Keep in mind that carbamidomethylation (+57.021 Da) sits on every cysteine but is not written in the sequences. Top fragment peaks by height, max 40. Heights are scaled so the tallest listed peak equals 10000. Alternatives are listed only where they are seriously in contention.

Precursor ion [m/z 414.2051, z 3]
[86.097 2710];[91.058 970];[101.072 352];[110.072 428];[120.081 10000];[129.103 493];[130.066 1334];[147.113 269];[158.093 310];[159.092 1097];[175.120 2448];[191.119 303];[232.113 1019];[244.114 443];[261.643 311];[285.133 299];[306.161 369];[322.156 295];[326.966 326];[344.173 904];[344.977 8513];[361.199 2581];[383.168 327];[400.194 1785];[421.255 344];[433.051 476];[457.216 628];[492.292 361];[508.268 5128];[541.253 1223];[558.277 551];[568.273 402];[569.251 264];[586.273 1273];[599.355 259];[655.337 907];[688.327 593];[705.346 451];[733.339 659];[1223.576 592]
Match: QRDWFFWR
Confidence: 0.99
PTMs: none
Chemical formula: C61H77N17O12
Monoisotopic mass: 1239.5938 Da
Error: -0.2 ppm
Bond coverage: 5 of 7
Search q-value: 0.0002
Neutral mass: 1239.593 Da
Order not fixed by the main ion series: Q1-D3
Assignments: 101.072 = a1, 120.081 = immonium F, 158.093 = y1-NH3, 159.092 = immonium W, 175.120 = y1, 344.173 = y2-NH3, 361.199 = y2, 383.168 = b3-NH3, 400.194 = b3, 508.268 = y3, 558.277 = a4, 569.251 = b4-NH3, 586.273 = b4, 655.337 = y4, 705.346 = a5, 733.339 = b5

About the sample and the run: The specimen is from Enterobacter cloacae. Sample details: strain: ATCC 23355; material: cell lysate; extract: streptavidin enrichment of click-labelled proteins. Enzymatic digestion was performed using trypsin. For these measurements the instrument was Q Exactive Plus. These are deconvoluted peaks, so an ion of higher charge, the precursor included, can appear at its 1+ m/z.